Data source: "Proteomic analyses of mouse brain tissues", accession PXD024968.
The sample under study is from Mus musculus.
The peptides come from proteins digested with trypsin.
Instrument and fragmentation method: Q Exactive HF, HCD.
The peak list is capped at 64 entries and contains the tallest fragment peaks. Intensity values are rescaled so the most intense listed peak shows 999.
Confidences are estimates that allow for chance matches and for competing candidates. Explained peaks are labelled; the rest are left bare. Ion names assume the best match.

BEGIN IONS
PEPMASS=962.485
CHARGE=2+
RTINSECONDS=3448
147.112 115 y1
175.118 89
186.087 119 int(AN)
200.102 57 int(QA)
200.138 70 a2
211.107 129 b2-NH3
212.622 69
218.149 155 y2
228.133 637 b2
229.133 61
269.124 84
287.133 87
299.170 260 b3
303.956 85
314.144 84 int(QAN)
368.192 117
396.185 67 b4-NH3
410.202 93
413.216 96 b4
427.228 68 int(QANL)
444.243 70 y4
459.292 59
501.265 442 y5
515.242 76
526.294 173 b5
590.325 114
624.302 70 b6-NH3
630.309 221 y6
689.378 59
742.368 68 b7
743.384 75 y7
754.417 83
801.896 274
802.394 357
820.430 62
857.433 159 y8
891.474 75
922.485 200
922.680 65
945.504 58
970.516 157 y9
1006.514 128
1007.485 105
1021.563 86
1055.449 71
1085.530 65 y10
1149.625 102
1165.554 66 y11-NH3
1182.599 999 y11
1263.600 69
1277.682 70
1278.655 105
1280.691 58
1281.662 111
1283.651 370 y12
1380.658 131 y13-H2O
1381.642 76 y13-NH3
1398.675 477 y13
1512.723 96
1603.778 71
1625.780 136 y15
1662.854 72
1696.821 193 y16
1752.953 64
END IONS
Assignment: VQANLDTPDINIEGPEAK
Posterior probability: 99%
Also possible: none in contention
Modifications: none | Bonds covered: 15 of 17 | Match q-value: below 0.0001 | Source protein: AHNAK nucleoprotein (Ahnak, E9Q616) | Species: Mus musculus | Precursor neutral mass: 1922.955 Da | Stretches of unproven order: V1-Q2, P15-E16